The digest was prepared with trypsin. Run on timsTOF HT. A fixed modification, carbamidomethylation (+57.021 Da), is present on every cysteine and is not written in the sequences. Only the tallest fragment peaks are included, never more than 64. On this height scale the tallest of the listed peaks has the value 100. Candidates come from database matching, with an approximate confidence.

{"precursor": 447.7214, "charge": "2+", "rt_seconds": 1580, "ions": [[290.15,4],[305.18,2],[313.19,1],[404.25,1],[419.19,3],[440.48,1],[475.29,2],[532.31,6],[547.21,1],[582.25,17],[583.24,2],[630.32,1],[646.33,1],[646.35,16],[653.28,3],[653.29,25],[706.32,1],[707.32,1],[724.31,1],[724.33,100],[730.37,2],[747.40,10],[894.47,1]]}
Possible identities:
#1 AVAAYEDR, probability 99%
Modified residues: none
Bonds covered: 5 of 7
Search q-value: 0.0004
Precursor neutral mass: 893.428 Da
Peak identities:
m/z 290.15: y2
m/z 419.19: y3
m/z 582.25: y4
m/z 653.29: y5
m/z 706.32: y6-H2O
m/z 724.33: y6
Apparently also in the isolation window: FTNGAVTGK [z=2] - y3 305.18, y4 404.25, y5 475.29, y6 532.31, y7 646.35, y8 747.40